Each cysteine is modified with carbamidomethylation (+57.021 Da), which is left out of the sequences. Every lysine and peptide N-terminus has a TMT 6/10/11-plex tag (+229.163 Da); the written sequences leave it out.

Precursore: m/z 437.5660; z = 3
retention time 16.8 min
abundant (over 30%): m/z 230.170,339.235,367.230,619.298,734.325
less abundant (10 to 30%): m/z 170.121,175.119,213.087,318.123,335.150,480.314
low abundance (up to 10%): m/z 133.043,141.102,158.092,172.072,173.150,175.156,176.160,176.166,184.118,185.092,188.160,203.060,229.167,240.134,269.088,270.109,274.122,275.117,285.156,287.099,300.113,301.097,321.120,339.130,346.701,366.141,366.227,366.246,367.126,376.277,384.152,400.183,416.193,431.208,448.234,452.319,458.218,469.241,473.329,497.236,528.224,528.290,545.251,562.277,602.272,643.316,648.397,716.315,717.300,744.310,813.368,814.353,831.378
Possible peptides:
  HLPDGNICR: almost certain
Modified residues: only the fixed ones
Calculated mass: 1309.6764 Da
Mass error: -0.2 ppm
Intensity explained: 84%
Bonds covered: 8 of 8
From protein: Biphenyl hydrolase like (Bphl, F7FBS0)
Protein positions: 218-226
Protein's organism: Rattus norvegicus
Marked peaks:
  133.043 immonium C(cam)
  158.092 y1-NH3
  172.072 internal-GN
  175.119 y1
  184.118 b1++
  185.092 internal-PD-CO
  213.087 internal-PD
  230.170 cleaved tag
  270.109 internal-PDG
  274.122 internal-IC
  285.156 internal-GNI
  287.099 internal-DGN
  318.123 y2-NH3
  335.150 y2
  339.235 a1
  346.701 b4++
  367.230 b1
  384.152 internal-PDGN
  400.183 internal-DGNI
  416.193 y7++
  431.208 y3-NH3
  448.234 y3
  452.319 a2
  480.314 b2
  497.236 internal-PDGNI
  545.251 y4-NH3
  562.277 y4
  602.272 y5-NH3
  619.298 y5
  716.315 y6-H2O
  717.300 y6-NH3
  734.325 y6
  813.368 y7-H2O
  814.353 y7-NH3
  831.378 y7

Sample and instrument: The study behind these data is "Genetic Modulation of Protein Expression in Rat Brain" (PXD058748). The origin of the sample is Rattus norvegicus. Conditions of this sample: material: whole brain. The proteins were cleaved with trypsin. Which instrument and fragmentation? Orbitrap Fusion and HCD.